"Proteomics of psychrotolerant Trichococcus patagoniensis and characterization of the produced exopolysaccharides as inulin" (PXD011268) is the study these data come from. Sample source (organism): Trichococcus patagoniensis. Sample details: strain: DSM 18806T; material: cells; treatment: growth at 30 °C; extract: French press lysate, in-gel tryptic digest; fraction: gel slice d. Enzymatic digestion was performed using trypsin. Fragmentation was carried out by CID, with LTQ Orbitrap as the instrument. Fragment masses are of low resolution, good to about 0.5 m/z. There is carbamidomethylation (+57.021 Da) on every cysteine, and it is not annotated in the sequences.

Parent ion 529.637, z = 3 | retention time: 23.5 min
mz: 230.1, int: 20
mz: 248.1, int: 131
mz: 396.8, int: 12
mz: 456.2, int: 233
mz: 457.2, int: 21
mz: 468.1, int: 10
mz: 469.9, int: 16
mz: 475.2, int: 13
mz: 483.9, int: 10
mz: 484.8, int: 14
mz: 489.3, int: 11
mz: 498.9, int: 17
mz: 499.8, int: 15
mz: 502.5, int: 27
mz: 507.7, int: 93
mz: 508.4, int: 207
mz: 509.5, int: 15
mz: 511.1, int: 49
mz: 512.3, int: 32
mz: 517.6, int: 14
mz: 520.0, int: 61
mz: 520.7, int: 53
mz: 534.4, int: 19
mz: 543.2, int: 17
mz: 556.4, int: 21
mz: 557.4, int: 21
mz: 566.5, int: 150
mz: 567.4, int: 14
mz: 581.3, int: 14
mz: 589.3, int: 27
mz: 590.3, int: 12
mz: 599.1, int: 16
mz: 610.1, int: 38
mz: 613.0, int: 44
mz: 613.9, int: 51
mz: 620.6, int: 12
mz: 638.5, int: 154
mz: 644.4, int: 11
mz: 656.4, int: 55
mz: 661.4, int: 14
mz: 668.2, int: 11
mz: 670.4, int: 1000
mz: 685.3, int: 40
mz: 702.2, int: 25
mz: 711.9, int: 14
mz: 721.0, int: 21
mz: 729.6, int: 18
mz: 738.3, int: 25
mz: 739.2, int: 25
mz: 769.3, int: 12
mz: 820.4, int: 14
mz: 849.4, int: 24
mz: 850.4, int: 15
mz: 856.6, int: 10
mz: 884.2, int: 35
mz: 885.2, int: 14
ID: GRLEPGKM[+15.9949]LLIDTK [99%]
Modified residues: oxidation on M8
Formula: C69H123N19O21S
Monoisotopic mass: 1585.8862 Da
Share of listed intensity explained: 59%
Cleavages seen: 8 of 13
Source protein: Glutamate synthase (NADH) large subunit (C8U37_10539, A0A2T5IMV9)
Stretches of unproven order: G1-E4, P5-G6, M8-L9
Fragment annotation: y2-H2O+ at 230.1, y2+ at 248.1, b4+ at 456.2, b4+ M+1 at 457.2, b10++ at 556.4, y10++ at 566.5, y5+ at 589.3, y5+ M+1 at 590.3, b6+ at 610.1, b11++ at 613.0, b12++ at 670.4, y6-NH3+ at 685.3, b13++ at 721.0, b7+ at 738.3, y7+ at 849.4, y7+ M+1 at 850.4